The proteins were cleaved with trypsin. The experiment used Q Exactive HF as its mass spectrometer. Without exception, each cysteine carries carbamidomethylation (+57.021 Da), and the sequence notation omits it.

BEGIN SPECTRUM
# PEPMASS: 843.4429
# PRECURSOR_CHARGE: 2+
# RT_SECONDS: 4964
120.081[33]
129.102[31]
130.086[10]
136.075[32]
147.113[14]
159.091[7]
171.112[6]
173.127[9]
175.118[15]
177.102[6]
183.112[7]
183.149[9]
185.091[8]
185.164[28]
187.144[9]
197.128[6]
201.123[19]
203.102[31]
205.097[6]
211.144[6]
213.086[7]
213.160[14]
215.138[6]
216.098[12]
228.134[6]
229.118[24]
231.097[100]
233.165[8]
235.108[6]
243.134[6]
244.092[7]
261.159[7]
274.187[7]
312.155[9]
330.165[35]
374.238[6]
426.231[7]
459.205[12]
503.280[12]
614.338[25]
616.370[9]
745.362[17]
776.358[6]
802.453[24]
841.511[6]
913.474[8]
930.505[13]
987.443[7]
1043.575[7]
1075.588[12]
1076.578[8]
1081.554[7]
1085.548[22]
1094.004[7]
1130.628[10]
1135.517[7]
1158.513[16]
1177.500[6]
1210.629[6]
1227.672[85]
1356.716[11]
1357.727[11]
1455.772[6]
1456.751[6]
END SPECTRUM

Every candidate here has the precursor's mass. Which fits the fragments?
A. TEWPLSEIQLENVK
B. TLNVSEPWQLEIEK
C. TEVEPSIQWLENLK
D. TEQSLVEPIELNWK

C, sequence TEVEPSIQWLENLK. Matched b and y ions by option: 3 for A, 3 for B, 15 for C and 4 for D.

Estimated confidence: very high, 99%
Peak assignments: 231.097 [b2], 1227.672 [y10], 330.165 [b3], 129.102 [y1-H2O], 203.102 [a2], 614.338 [y10^2], 802.453 [y6], 229.118 [internal EV], 201.123 [internal SI], 147.113 [y1], 930.505 [y7], 459.205 [b4], 216.098 [internal EN-CO], 503.280 [y4], 1357.727 [y11 iso1], 1356.716 [y11], 130.086 [y1-NH3], 1130.628 [y9], 616.370 [y5], 312.155 [b3-H2O], 173.127 [internal SI-CO], 185.091 [internal PS], 913.474 [y7-NH3], 159.091 [imm. W], 244.092 [internal EN], 213.086 [b2-H2O], 1043.575 [y8], 426.231 [internal PSIQ], 183.112 [internal SI-H2O], 215.138 [internal LE-CO], 1210.629 [y10-NH3], 1455.772 [y12], 243.134 [internal LE], 374.238 [y3], 228.134 [internal NL]